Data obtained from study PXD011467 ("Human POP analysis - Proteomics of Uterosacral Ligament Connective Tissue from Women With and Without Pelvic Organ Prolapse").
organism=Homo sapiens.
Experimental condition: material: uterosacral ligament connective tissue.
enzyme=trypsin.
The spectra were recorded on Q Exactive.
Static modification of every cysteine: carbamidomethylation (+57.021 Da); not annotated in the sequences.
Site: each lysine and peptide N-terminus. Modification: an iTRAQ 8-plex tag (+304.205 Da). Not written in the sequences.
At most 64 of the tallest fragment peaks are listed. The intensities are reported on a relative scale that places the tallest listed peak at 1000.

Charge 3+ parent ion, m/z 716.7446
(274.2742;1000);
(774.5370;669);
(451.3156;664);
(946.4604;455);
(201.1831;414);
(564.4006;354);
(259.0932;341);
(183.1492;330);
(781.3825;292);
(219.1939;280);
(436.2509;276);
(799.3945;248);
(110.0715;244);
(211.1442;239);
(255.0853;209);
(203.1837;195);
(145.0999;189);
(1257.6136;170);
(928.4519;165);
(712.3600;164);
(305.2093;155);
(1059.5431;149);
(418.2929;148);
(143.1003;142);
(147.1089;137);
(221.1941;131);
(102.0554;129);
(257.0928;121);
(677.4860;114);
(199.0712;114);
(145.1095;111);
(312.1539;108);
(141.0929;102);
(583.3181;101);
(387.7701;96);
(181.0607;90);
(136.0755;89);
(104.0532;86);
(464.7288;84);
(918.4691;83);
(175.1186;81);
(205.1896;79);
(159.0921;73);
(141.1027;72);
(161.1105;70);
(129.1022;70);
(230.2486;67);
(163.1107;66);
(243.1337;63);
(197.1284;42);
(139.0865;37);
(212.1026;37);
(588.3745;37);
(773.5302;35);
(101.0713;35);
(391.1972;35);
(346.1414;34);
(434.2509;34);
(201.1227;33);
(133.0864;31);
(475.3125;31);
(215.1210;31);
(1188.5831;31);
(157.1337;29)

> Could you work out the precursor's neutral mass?
2147.212 Da = 3 × (m/z − 1.00728).

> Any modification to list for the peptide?
No.

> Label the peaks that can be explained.
- 102.0554: immonium E
- 104.0532: immonium M
- 305.2093: cleaved tag
- 387.7701: y4²⁺
- 436.2509: b1
- 451.3156: y1
- 564.4006: y2
- 583.3181: b2
- 677.4860: y3
- 712.3600: b3
- 774.5370: y4
- 781.3825: b4-H2O
- 799.3945: b4
- 918.4691: a5
- 928.4519: b5-H2O
- 946.4604: b5
- 1059.5431: b6
- 1188.5831: b7
- 1257.6136: b8-H2O

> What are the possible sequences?
MFESFIESVPLLK, firm

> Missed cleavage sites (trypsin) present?
Zero missed sites.

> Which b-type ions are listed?
b1, b2, b3, b4, b5, b6 and b7.

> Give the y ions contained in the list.
y1, y2, y3 and y4.

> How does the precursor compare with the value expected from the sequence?
The calculated m/z comes out at 716.7460, for an error of -2.0 ppm.